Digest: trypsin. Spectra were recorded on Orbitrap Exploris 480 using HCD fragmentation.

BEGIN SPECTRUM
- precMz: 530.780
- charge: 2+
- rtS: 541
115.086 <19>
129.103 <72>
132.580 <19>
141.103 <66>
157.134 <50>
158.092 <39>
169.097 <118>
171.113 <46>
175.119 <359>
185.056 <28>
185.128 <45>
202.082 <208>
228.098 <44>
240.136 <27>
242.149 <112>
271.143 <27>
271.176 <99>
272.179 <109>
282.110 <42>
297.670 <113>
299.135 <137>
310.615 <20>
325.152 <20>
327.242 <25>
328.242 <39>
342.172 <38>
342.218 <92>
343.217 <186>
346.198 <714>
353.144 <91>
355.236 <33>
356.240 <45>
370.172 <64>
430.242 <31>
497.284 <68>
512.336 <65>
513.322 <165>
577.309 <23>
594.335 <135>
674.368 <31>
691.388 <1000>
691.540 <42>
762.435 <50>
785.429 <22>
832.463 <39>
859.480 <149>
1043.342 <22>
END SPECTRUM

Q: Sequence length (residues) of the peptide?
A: 10 residues in total.

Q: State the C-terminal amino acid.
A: The residue is arginine (R).

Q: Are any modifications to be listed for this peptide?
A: Negative.

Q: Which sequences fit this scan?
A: SNPAPPPQPR
P(correct): 99%

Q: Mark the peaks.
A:
691.388 y6
346.198 y6++
175.119 y1
202.082 b2
859.480 y8
299.135 b3
594.335 y5
169.097 PA internal
297.670 y5++
353.144 b4-NH3
497.284 y4
141.103 PA-CO internal
370.172 b4
282.110 b3-NH3
158.092 y1-NH3
430.242 y8++
674.368 y6-NH3
185.056 b2-NH3
271.143 a3
577.309 y5-NH3

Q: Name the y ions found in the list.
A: y1, y4, y5, y6 and y8.

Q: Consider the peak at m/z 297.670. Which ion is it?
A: m/z 297.670: y5++, the last 5 residues (PPQPR), charge 2+.